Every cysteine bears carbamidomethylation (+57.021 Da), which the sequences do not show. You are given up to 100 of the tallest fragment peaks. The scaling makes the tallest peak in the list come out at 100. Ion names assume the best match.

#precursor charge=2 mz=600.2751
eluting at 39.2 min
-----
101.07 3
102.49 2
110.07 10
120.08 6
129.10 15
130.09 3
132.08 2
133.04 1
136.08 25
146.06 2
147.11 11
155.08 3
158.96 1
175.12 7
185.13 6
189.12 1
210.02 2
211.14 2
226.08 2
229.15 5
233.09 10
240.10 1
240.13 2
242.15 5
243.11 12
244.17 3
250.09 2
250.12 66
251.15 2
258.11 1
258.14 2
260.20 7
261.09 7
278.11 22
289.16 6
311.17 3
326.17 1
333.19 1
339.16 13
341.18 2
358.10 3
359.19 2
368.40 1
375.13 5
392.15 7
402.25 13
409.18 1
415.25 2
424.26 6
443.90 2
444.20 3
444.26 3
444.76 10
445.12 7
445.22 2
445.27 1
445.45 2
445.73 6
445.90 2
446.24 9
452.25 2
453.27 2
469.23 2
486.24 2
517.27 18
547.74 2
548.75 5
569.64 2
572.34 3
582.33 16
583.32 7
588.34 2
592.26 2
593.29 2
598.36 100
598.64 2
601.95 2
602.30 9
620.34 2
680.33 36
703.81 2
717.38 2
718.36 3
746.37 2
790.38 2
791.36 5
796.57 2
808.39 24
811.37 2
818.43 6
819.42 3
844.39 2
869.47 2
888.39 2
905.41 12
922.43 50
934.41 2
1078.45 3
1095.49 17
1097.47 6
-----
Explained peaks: 175.12 [y1 +R] | 289.16 [y2 +N] | 402.25 [y3 +L] | 517.27 [y4 +D] | 680.33 [y5 +Y] | 808.39 [y6 +Q] | 922.43 [y7 +N] | 278.11 [b2 +NY] | 392.15 [b3 +N] | 790.38 [y6-H2O] | 791.36 [y6-NH3] | 905.41 [y7-NH3] | 261.09 [b2-NH3] | 375.13 [b3-NH3] | 250.12 [a2] | 243.11 [NQ internal] | 101.07 [imm. Q] | 136.08 [imm. Y]
Candidates:
#1 NYNQYDLNR - secure, 99%
PTMs: none
Monoisotopic mass: 1198.5367 Da
Precursor error: -0.9 ppm
Intensity explained: 44%
Cleavages seen: 7 of 8
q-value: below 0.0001
Precursor neutral mass: 1198.536 Da
Cleavage: one end was not made by the enzyme
Order taken from the database: N1-Y2

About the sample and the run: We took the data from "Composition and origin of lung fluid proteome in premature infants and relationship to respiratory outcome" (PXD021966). Sample origin: Homo sapiens. Sample details: material: tracheal aspirate; clinical group: intubated premature infant with lung injury. Protease: trypsin. Spectra were recorded on Q Exactive using HCD fragmentation.